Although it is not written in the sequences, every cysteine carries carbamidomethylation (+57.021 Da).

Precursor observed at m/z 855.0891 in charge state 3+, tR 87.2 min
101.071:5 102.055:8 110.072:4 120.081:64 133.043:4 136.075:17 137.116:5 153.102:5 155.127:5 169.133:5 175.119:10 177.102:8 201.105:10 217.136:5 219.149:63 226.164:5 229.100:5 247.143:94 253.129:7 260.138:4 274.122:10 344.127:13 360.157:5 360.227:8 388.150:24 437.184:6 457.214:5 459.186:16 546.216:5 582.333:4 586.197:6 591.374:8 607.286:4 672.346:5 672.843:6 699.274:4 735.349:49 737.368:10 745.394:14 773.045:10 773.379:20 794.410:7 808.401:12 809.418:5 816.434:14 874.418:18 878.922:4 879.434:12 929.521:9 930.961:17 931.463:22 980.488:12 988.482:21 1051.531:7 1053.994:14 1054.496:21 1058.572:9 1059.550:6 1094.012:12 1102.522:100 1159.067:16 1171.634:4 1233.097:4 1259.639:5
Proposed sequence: VFLPMDICMLHGVSQEDFLRR (firm)
Modified residues: only the fixed ones; Theoretical neutral mass: 2562.2545 Da; Precursor mass error: -3.5 ppm; Intensity explained: 73%; Cleavages seen: 10 of 20
Explained peaks:
y1: 175.119
y4: 591.374
y11²⁺: 672.346
y13²⁺: 794.410
y14²⁺: 874.418
y15²⁺: 930.961
y16²⁺: 988.482
y17²⁺: 1053.994
y18²⁺: 1102.522
y18³⁺: 735.349
y19²⁺: 1159.067
y19³⁺: 773.045
b2: 247.143
b3: 360.227
b7: 816.434
y18-NH3²⁺: 1094.012
a2: 219.149
internal PM-CO: 201.105
internal PM: 229.100
internal IC: 274.122
internal PMD: 344.127
internal MDI: 360.157
internal LPMD: 457.214
immonium Q: 101.071
immonium E: 102.055
immonium H: 110.072
immonium F: 120.081
immonium C(cam): 133.043
y11²⁺ iso1: 672.843
y19³⁺ iso1: 773.379
y15²⁺ iso1: 931.463
y17²⁺ iso1: 1054.496

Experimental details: The sample was sourced from Homo sapiens. The sample: extract: whole proteome; method: triplex SILAC (light/medium/heavy), basic reversed-phase fractionation, Q Exactive; silac mix: light lenalidomide 1 uM, medium lenalidomide 10 uM, heavy DMSO; fraction: 08. Cleavage enzyme: trypsin. Dissociation method: HCD.